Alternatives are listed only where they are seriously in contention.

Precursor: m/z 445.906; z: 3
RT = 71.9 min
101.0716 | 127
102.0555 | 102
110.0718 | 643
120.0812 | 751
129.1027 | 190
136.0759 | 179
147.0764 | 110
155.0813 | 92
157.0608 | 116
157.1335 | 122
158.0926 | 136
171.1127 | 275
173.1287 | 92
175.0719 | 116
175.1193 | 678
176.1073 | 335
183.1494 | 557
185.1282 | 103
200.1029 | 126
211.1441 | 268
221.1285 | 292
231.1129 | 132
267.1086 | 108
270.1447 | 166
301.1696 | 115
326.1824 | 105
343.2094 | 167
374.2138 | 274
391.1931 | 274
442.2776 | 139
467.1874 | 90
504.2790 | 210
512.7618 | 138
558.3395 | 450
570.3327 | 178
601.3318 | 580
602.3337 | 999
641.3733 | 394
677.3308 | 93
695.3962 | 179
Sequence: TPLAEEHLAAGAR
ID confidence: 90%
Mods: none; Molecular formula: C57H94N18O19; Bond coverage: 5 of 12; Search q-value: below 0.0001; Measured neutral mass: 1334.696 Da
Fragment assignments: y(1) at 175.1193; y(4) at 374.2138; y(6) at 558.3395; y(7) at 695.3962; y(10)++ at 512.7618; y(1)-NH3 at 158.0926; a(2) at 171.1127; AAG internal at 200.1029; AEEH internal at 467.1874; PLAEEH internal at 677.3308; imm(E) at 102.0555; imm(H) at 110.0718

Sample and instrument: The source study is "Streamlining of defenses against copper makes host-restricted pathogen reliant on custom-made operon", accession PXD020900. The origin of the sample is Bordetella bronchiseptica. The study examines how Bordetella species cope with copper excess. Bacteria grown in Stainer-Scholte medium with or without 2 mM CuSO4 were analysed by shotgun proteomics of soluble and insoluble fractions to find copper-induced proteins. Sample details: material: cells; medium: Stainer-Scholte medium. The proteins had been digested by trypsin. Source instrument: Q Exactive.